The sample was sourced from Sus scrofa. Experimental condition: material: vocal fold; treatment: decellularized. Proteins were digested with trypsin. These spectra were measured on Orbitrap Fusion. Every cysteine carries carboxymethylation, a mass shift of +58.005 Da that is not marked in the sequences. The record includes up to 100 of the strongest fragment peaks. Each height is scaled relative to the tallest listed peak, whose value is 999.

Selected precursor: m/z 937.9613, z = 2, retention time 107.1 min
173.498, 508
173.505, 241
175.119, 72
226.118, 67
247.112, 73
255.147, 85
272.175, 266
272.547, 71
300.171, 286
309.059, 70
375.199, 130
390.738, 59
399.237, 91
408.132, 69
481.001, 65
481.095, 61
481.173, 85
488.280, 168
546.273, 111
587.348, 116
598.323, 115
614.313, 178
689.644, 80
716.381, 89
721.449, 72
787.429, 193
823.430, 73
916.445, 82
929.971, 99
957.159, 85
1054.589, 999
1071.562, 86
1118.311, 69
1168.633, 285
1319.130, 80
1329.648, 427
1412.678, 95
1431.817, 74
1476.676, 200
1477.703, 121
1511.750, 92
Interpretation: WLVM(ox)CNPGLAEVIAER 0.99
Modifications: oxidation on M4; Molecular formula: C82H131N21O25S2; Theoretical neutral mass: 1873.9066 Da; Precursor mass error: +0.7 ppm; Share of listed intensity explained: 60%
Ion assignments:
| m/z | ion |
|---|---|
| 175.12 | y(1) |
| 375.20 | y(3) |
| 488.28 | y(4) |
| 587.35 | y(5) |
| 716.38 | y(6) |
| 787.43 | y(7) |
| 1054.59 | y(10) |
| 1168.63 | y(11) |
| 1329.65 | y(12) |
| 1476.68 | y(13) |
| 300.17 | b(2) |
| 399.24 | b(3) |
| 546.27 | b(4) |
| 1412.68 | y(13)-64 |
| 1511.75 | y(14)-64 |
| 272.18 | a(2) |
| 247.11 | VM(ox) internal |
| 309.06 | M(ox)C internal |